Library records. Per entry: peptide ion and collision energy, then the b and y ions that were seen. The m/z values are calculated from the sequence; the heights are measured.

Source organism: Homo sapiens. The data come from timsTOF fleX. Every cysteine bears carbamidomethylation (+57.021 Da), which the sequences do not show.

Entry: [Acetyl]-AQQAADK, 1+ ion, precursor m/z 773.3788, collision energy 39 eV
370.172:88 "b3",
441.209:68 "b4",
512.246:96 "b5",
532.273:37 "y5",
660.331:100 "y6"

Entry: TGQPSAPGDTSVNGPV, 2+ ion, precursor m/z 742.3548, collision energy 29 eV
215.139:100 "y2",
272.160:39 "y3",
384.188:53 "b4",
386.203:44 "y4",
542.257:66 "b6",
811.358:69 "b9",
912.406:59 "b10",
942.453:49 "y10",
999.438:48 "b11",
1197.575:45 "y13",
1212.549:29 "b13",
1269.571:35 "b14"

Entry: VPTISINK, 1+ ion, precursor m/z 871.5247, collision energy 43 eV
461.272:100 "y4",
498.292:66 "b5",
574.356:93 "y5",
611.376:75 "b6",
675.404:75 "y6",
725.419:91 "b7",
772.456:78 "y7"

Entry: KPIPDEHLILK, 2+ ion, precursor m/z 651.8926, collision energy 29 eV
260.197:100 "y2",
339.239:57 "b3",
373.281:42 "y3",
551.319:11 "b5",
680.361:27 "b6",
752.466:86 "y6",
930.504:30 "b8",
964.546:59 "y8",
1077.630:48 "y9",
1174.683:63 "y10"

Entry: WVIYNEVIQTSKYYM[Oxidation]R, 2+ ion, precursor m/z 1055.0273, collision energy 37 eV
805.388:89 "b6",
904.456:40 "b7",
964.456:98 "y7",
1017.540:100 "b8",
1092.514:98 "y8",
1205.598:72 "y9"